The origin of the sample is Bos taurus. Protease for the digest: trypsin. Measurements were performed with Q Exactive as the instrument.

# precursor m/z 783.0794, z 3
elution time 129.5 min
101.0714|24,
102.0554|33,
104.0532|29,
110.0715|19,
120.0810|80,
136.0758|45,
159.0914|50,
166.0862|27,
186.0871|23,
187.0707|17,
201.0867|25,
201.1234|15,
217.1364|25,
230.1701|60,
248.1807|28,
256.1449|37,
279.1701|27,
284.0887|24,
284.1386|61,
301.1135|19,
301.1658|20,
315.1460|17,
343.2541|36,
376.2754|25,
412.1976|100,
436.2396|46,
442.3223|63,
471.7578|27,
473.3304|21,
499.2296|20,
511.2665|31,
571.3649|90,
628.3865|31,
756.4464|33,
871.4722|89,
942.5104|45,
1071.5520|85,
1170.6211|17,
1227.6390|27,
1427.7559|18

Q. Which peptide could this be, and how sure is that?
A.
* [TMT6plex]-IVEGQDAEVGLSPWQVMLF (confidence 99%)

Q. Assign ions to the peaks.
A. 101.0714 -> imm. Q | 102.0554 -> imm. E | 104.0532 -> imm. M | 120.0810 -> imm. F | 159.0914 -> imm. W | 166.0862 -> y1 | 186.0871 -> internal GQ | 187.0707 -> internal EG | 201.0867 -> internal AE | 201.1234 -> internal LS | 230.1701 -> whole tag | 256.1449 -> internal PW-CO | 279.1701 -> y2 | 284.1386 -> internal PW | 301.1135 -> internal GQD | 315.1460 -> internal WQ | 343.2541 -> b1 | 412.1976 -> internal PWQ | 442.3223 -> b2 | 499.2296 -> internal SPWQ | 511.2665 -> internal PWQV | 571.3649 -> b3 | 628.3865 -> b4 | 756.4464 -> b5 | 871.4722 -> b6 | 942.5104 -> b7 | 1071.5520 -> b8 | 1170.6211 -> b9 | 1227.6390 -> b10 | 1427.7559 -> b12

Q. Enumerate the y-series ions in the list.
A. y1 and y2.

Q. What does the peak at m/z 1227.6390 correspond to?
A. m/z 1227.6390 is due to b10, that is, the first 10 residues (IVEGQDAEVG), charge 1+.